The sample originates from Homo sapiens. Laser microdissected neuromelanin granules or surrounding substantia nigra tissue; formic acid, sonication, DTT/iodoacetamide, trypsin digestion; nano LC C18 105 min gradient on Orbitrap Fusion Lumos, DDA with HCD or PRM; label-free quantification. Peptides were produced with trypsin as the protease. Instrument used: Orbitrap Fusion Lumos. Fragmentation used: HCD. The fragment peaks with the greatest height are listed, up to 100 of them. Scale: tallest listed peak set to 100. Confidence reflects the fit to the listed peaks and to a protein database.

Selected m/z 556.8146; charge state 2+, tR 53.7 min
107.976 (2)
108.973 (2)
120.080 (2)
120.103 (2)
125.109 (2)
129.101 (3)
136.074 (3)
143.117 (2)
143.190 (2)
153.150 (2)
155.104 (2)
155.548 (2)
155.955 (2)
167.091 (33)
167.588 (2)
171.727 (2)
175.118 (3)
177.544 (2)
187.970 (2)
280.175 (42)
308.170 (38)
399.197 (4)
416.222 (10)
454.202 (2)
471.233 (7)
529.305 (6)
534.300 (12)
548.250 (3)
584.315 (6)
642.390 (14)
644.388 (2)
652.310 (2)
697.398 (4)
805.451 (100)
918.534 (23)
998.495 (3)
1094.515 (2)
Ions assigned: 175.118 = y1 +R, 416.222 = y4 +PSG, 529.305 = y5 +L, 642.390 = y6 +L, 805.451 = y7 +Y, 918.534 = y8 +I, 308.170 = b2 +[Carbamidomethyl]-HI, 471.233 = b3 +Y, 584.315 = b4 +L, 697.398 = b5 +L, 399.197 = y4-NH3, 167.091 = a1, 280.175 = a2, 136.074 = immonium Y
Sequence: [Carbamidomethyl]-HIYLLPSGR, 55% or H[Carbamidomethyl]IYLLPSGR, 35%
Protein's organism: Homo sapiens | Neutral mass: 1111.615 Da